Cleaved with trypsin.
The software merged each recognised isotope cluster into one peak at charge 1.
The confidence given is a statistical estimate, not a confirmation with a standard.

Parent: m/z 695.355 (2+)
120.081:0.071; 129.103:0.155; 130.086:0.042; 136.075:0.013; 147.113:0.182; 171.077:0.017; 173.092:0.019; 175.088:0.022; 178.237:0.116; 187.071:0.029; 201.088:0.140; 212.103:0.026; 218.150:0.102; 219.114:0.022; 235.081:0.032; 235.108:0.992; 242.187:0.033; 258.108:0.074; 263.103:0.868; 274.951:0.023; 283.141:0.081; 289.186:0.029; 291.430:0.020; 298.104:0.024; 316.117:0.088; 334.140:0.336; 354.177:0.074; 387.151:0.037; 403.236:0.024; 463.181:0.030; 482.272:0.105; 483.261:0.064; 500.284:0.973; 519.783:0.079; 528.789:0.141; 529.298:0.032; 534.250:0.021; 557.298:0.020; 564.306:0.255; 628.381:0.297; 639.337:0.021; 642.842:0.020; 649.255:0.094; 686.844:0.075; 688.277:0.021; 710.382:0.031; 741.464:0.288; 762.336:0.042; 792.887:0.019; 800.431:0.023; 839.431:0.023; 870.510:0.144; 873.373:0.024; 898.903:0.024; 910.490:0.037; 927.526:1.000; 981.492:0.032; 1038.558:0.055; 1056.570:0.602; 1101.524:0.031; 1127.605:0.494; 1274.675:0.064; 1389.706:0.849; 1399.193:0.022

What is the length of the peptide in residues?
The peptide is 13 residues long.

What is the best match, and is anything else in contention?
DFAEGELKPNAAK - secure, 99%

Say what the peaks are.
120.081 imm F | 129.103 y1-H2O+ | 130.086 y1-NH3+ | 147.113 y1+ | 173.092 internal AE-CO | 187.071 internal EG | 201.088 internal AE | 212.103 internal PN | 218.150 y2+ | 219.114 internal FA | 235.108 a2+ | 242.187 internal LK | 258.108 internal AEG | 263.103 b2+ | 283.141 internal PNA | 289.186 y3+ | 298.104 internal EGE-H2O | 316.117 internal EGE | 334.140 b3+ | 354.177 internal PNAA | 387.151 internal AEGE | 403.236 y4+ | 463.181 b4+ | 483.261 y5-NH3+ | 500.284 y5+ | 519.783 y10-H2O++ | 528.789 y10++ | 564.306 y11++ | 628.381 y6+ | 649.255 b6+ | 686.844 prec-NH3++ | 741.464 y7+ | 762.336 b7+ | 870.510 y8+ | 910.490 y9-NH3+ | 927.526 y9+ | 1038.558 y10-H2O+ | 1056.570 y10+ | 1101.524 b10+ | 1127.605 y11+ | 1274.675 y12+ | 1389.706 prec+

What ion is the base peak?
Peak at m/z 927.526, assigned y9+: the last 9 residues (GELKPNAAK), charge 1+.

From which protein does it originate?
Short-chain specific acyl-CoA dehydrogenase, mitochondrial (LOC118274443, A0A2H1V0Y7, Spodoptera frugiperda), residues 42 to 54; number of other genes with the same peptide: 1.

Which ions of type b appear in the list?
b2, b3, b4, b6, b7 and b10.